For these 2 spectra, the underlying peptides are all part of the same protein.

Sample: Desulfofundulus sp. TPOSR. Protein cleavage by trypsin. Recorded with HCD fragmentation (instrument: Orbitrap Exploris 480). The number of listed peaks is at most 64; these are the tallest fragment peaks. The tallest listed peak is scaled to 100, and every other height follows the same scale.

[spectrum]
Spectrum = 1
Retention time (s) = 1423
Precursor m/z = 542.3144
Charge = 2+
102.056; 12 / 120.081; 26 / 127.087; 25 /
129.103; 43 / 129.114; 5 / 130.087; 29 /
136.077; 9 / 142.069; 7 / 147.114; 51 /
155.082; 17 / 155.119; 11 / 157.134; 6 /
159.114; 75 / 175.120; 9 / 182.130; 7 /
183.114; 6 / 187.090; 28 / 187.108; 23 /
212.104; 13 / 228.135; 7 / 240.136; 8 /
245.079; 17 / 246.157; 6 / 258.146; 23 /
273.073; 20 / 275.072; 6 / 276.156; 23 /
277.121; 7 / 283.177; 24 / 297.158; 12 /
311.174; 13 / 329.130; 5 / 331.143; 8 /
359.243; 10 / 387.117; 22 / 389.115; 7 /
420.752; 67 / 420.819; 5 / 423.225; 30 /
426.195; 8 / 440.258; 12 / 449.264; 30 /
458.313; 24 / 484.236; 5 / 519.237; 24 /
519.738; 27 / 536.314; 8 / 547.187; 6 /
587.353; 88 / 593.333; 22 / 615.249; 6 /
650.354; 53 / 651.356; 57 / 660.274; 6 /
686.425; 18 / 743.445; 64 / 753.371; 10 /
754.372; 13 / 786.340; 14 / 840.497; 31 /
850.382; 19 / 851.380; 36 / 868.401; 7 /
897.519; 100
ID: SVGPGVEVLAR 0.99
What each peak is: 897.519 y9; 587.353 y5; 159.114 a2; 420.752 y8++; 743.445 y7; 840.497 y8; 449.264 y9++; 458.313 y4; 187.108 b2; 686.425 y6; 311.174 int. VGPG; 212.104 int. GPG; 440.258 y9-H2O++; 102.056 imm E; 359.243 y3; 175.120 y1; 246.157 y2; 129.114 imm R

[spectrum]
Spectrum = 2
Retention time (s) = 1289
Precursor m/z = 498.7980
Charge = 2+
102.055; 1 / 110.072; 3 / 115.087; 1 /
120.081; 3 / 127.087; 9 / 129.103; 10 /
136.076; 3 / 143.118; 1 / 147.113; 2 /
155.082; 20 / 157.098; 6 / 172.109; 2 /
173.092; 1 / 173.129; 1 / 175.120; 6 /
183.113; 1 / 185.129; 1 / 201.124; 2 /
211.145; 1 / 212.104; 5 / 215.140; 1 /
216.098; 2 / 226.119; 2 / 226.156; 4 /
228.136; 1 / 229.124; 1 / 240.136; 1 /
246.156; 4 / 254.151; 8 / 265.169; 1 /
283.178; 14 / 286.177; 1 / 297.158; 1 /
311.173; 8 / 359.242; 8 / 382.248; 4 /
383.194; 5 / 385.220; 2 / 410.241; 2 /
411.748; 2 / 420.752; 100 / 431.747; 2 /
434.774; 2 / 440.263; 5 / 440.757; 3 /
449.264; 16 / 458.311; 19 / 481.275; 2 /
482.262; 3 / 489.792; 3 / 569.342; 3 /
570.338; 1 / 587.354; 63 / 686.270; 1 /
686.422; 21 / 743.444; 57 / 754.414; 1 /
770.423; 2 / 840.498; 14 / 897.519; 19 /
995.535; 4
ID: VGPGVEVLAR 0.99
What each peak is: 420.752 y8++; 587.354 y5; 743.444 y7; 686.422 y6; 155.082 int. GP; 897.519 y9; 458.311 y4; 449.264 y9++; 283.178 a4; 840.498 y8; 129.103 a2; 127.087 int. GP-CO; 311.173 b4; 359.242 y3; 254.151 b3; 175.120 y1; 157.098 b2; 383.194 int. PGVE; 212.104 int. GPG; 246.156 y2; 382.248 a5; 226.156 a3; 489.792 prec-H2O++; 569.342 y5-H2O; 482.262 int. PGVEV; 410.241 b5; 411.748 y8-H2O++; 185.129 int. LA; 102.055 imm E

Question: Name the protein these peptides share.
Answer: Pyridoxal 5'-phosphate synthase subunit PdxT (pdxT, A0A1M6LFU8, Desulfofundulus thermosubterraneus).

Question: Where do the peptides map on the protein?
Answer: SVGPGVEVLAR (141-151), VGPGVEVLAR (142-151).

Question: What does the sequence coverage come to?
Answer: They account for 11 of the protein's 187 residues (6%).